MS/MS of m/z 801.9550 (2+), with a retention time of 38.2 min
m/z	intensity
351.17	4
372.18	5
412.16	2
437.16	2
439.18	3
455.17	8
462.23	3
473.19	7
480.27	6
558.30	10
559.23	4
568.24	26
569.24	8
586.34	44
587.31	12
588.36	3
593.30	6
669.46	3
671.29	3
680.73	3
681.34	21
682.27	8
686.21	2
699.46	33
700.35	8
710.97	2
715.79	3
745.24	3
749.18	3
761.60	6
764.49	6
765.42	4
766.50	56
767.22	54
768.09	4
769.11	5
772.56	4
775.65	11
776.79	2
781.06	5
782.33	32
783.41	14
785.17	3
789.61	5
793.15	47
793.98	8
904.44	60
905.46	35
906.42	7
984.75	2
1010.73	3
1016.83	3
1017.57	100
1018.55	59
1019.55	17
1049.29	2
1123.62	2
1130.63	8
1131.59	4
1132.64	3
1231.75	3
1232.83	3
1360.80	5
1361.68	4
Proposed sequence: IEETILTPIIEGFK 99%
Calculated monoisotopic mass: 1601.8916 Da | Backbone bonds with an ion: 8 of 13 | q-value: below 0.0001 | Protein match: Phosphoribosylamine--glycine ligase (purD, A0AAC9W3Q1) | Organism: Eubacterium limosum | Neutral mass: 1601.895 Da
Ions assigned: 351.17 y3 | 372.18 b3 | 455.17 b4-H2O | 462.23 y4-H2O | 473.19 b4 | 480.27 y4 | 558.30 a5 | 568.24 b5-H2O | 569.24 b5-H2O iso1 | 586.34 b5 | 587.31 b5 iso1 | 593.30 y5 | 671.29 a6 | 681.34 b6-H2O | 682.27 b6-H2O iso1 | 699.46 b6 | 700.35 b6 iso1 | 782.33 b7-H2O | 783.41 b7-H2O iso1 | 793.15 prec-H2O(2+) | 904.44 y8 | 905.46 y8 iso1 | 1017.57 y9 | 1018.55 y9 iso1 | 1123.62 b10 | 1130.63 y10 | 1131.59 y10 iso1 | 1231.75 y11 | 1360.80 y12 | 1361.68 y12 iso1

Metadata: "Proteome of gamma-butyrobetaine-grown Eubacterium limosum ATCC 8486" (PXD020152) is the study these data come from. The biological material was derived from Eubacterium limosum. Experimental condition: strain: ATCC 8486; genome: CP019962.1; material: cells; treatment: gamma-butyrobetaine as growth substrate; dose: 50 mM; medium: defined anaerobic low salt medium. Proteins were digested with trypsin. Note that the instrument was Orbitrap Fusion. The fragment scans are low resolution (about ±0.5 m/z).